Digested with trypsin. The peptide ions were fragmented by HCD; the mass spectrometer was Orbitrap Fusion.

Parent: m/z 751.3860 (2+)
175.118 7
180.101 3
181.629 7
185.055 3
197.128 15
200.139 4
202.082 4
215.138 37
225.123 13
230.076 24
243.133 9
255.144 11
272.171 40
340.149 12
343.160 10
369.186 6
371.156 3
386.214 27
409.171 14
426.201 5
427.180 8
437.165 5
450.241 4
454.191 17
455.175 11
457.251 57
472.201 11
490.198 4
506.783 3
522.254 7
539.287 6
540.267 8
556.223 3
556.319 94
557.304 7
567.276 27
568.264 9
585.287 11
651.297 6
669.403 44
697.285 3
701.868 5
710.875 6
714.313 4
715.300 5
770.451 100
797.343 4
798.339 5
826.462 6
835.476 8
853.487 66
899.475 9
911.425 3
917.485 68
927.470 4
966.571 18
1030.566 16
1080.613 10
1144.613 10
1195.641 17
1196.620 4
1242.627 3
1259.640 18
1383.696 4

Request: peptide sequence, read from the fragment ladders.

Precursor at m/z 751.3860 and 2+, hence neutral mass 1500.757 Da.

Beginning at water plus a proton (19.018), read the y ions from the C-terminus:
y1 175.118: +156.100 = R
y2 272.171: +97.053 = P
y3 386.214: +114.043 = N
y4 457.251: +71.037 = A
y5 556.319: +99.068 = V
y6 669.403: +113.084 = L/I
y7 770.451: +101.048 = T
y8 917.485: +147.034 = M(+15.99)
y9 1030.566: +113.081 = L/I
y10 1144.613: +114.047 = N
y11 1259.640: +115.027 = D
Remaining mass between the last y ion and MH+: 242.12 = a gap (could be E + L/I, or K + N, in either order)

The b series is read from the N-terminus and starts from a proton (1.007):
b2 243.133: +242.126 = a gap (could be E + L/I, or K + N, in either order)
b4 472.201: +229.068 = a gap (could be D + N, in either order)
b5 585.287: +113.086 = L/I

That gives [gap 242.126]DNLM[+15.9949]TLVANPR; these steps do not settle the rest. L stands for leucine or isoleucine, which have the same mass.

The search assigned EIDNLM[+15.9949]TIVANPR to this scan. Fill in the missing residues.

242.126 = EI (calculated 242.127)
Its calculated mass is 1500.761 Da, and the precursor gives 1500.757.

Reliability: almost certain
Identified fragments:
175.118	y1
202.082	int DN-CO
215.138	a2
225.123	b2-H2O
230.076	int DN
243.133	b2
255.144	y2-NH3
272.171	y2
340.149	b3-H2O
343.160	int IDN
369.186	y3-NH3
386.214	y3
450.241	y8-H2O²⁺
454.191	b4-H2O
455.175	b4-NH3
457.251	y4
472.201	b4
490.198	int DNLM[+15.9949]
506.783	y9-H2O²⁺
539.287	y5-NH3
556.319	y5
567.276	b5-H2O
568.264	b5-NH3
585.287	b5
669.403	y6
714.313	b6-H2O
715.300	b6-NH3
770.451	y7
853.487	y8-CH4SO
899.475	y8-H2O
917.485	y8
966.571	y9-CH4SO
1030.566	y9
1080.613	y10-CH4SO
1144.613	y10
1195.641	y11-CH4SO
1259.640	y11